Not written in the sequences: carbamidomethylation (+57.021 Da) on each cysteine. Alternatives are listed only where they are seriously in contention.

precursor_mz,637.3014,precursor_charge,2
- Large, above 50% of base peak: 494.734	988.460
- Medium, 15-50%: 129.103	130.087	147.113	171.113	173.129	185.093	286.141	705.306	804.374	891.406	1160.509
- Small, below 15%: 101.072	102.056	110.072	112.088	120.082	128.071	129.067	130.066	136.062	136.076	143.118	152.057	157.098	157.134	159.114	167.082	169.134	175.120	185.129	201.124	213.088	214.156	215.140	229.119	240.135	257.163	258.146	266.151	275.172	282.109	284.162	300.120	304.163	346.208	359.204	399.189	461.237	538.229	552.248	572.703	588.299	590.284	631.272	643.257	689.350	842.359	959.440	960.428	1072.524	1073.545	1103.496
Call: IGDPSVDEDAQK (0.99)
Mods: none | Calculated mass: 1272.5834 Da | Matched intensity: 71% | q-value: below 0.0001 | Taxon: Homo sapiens | Precursor neutral mass: 1272.588 Da
Interpreted peaks: 101.072 is imm Q | 102.056 is imm E | 129.103 is y1-H2O | 130.087 is y1-NH3 | 143.118 is a2 | 147.113 is y1 | 157.098 is internal PS-CO | 167.082 is internal PS-H2O | 171.113 is b2 | 185.093 is internal PS | 213.088 is internal DP | 257.163 is y2-H2O | 258.146 is a3 | 266.151 is internal PSV-H2O | 275.172 is y2 | 282.109 is internal DPS-H2O | 284.162 is internal PSV | 286.141 is b3 | 300.120 is internal DPS | 346.208 is y3 | 399.189 is internal DPSV | 461.237 is y4 | 494.734 is y9^2 | 552.248 is y10^2 | 590.284 is y5 | 643.257 is internal PSVDED | 705.306 is y6 | 804.374 is y7 | 891.406 is y8 | 988.460 is y9 | 1103.496 is y10 | 1160.509 is y11

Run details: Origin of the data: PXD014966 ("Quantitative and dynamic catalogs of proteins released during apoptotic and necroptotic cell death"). The sample was prepared from Homo sapiens. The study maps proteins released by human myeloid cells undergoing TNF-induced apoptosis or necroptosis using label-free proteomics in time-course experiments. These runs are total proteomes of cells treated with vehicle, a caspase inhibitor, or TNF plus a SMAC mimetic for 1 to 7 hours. The proteins underwent trypsin digestion. The fragmentation method was HCD.